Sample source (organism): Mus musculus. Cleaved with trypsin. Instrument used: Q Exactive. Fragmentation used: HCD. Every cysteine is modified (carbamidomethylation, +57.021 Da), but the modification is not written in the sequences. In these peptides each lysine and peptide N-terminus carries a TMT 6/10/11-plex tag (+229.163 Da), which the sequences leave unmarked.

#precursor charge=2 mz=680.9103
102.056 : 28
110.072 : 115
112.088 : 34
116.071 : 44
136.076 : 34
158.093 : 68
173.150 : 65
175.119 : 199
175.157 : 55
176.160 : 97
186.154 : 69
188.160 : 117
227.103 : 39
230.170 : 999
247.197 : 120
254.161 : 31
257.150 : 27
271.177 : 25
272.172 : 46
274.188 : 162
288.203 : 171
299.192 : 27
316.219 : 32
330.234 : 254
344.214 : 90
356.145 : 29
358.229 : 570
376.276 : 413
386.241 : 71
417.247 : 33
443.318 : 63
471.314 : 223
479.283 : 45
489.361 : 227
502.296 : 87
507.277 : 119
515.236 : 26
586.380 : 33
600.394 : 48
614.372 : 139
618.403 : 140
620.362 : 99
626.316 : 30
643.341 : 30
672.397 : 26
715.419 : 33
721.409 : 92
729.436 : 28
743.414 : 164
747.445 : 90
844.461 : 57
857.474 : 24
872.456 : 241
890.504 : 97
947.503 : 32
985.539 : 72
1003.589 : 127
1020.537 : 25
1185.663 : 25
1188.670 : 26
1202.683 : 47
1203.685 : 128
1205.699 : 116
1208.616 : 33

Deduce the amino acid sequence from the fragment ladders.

The precursor appears at m/z 680.9103 with charge 2+; its neutral mass is 1359.806 Da.

From a start of water plus a proton (19.018), the y ions read from the C-terminal end:
y1 376.276: +357.258 = K(+229.16)
y2 489.361: +113.085 = L/I
y3 618.403: +129.042 = E
y4 747.445: +129.042 = E
y5 890.504: +143.059 = E(+14.02)
y6 1003.589: +113.085 = L/I
Step from the last y ion to MH+: 357.22 = Q with the terminal +229.16

b series | from N-terminus | start H+ (1.007):
b1 358.229: +357.222 = Q with the terminal +229.16
b2 471.314: +113.085 = L/I
b3 614.372: +143.058 = E(+14.02)
b4 743.414: +129.042 = E
b5 872.456: +129.042 = E
b6 985.539: +113.083 = L/I
Whole peptide (MH+, less water) minus the last b ion: 357.26 = K(+229.16)

Match = QLE[Methyl]EEIK, mass (calc.) = 1359.802 Da. Note that the steps do not separate L from I.

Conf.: 90%
Marked peaks: 376.28: y1, 489.36: y2, 618.40: y3, 747.45: y4, 890.50: y5, 1003.59: y6, 502.30: y6²⁺, 358.23: b1, 471.31: b2, 614.37: b3, 743.41: b4, 872.46: b5, 985.54: b6, 600.39: y3-H2O, 729.44: y4-H2O, 330.23: a1, 443.32: a2, 586.38: a3, 715.42: a4, 844.46: a5, 672.40: parent-NH3²⁺, 257.15: int(LE[Methyl]), 515.24: int(LE[Methyl]EE), 102.06: imm E, 230.17: tag ion